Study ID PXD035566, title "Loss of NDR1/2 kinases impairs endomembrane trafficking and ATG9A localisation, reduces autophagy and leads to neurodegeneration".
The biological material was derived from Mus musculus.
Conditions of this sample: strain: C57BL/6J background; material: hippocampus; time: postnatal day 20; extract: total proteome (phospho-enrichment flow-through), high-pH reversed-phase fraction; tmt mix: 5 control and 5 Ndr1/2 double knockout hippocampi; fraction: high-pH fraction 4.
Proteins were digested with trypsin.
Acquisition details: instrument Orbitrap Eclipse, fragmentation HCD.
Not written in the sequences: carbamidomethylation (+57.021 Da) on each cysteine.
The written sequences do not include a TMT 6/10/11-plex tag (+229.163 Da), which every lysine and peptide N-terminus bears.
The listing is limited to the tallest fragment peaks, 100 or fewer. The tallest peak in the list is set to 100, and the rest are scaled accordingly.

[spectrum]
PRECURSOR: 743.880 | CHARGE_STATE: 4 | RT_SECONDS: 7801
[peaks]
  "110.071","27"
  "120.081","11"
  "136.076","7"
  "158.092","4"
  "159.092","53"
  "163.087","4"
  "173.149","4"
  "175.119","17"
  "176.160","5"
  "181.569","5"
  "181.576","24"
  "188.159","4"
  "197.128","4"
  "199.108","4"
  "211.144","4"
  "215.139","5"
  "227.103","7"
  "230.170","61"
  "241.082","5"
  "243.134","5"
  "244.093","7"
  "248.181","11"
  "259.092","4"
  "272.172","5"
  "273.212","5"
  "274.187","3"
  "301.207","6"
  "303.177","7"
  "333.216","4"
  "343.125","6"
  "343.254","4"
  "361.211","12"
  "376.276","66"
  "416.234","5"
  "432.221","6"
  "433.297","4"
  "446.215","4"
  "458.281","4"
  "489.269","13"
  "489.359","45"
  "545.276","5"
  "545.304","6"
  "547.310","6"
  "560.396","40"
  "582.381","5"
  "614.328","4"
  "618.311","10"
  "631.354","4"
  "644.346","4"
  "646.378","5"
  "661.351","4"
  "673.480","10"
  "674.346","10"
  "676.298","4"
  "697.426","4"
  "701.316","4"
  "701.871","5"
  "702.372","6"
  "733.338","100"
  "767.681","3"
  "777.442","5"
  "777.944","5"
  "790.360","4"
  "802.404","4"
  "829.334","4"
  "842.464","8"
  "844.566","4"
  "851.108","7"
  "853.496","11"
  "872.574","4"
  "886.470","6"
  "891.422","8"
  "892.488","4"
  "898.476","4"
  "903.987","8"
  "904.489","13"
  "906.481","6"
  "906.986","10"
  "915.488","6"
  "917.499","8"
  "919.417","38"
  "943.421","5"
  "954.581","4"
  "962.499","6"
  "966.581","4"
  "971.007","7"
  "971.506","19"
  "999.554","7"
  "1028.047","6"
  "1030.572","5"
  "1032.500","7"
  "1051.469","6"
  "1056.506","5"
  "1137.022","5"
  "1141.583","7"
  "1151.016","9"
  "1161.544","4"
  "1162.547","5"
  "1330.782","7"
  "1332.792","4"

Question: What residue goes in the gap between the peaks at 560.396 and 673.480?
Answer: The spacing comes out at 113.084. That corresponds to leucine or isoleucine (L/I), residue mass 113.084.

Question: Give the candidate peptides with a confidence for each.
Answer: MQEDWIEEECHRVEAQLALK (99%)

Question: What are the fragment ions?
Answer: Imm-H 110.071 | Imm-W 159.092 | int. IE-CO 215.139 | whole tag 230.170 | int. EE-H2O 241.082 | int. IE 243.134 | int. EE 259.092 | a1 333.216 | b1 361.211 | y1 376.276 | b2 489.269 | y2 489.359 | y3 560.396 | b3 618.311 | y4 673.480 | y10++ 697.426 | b4 733.338 | y11++ 777.442 | y11++ isotope 777.944 | y6 872.574 | a5 891.422 | y13++ 906.481 | y13++ isotope 906.986 | b5 919.417 | y14-NH3++ 962.499 | y14++ 971.007 | b6 1032.500 | b7 1161.544 | b7 isotope 1162.547

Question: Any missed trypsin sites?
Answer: Missed sites: 1, after R12.

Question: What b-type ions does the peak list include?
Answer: b1, b2, b3, b4, b5, b6 and b7.

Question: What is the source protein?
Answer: Syntaphilin (Snph, Q80U23), residues 117 to 136.

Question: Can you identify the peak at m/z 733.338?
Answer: m/z 733.338 is identified as b4, representing the first 4 residues (MQED), charge 1+.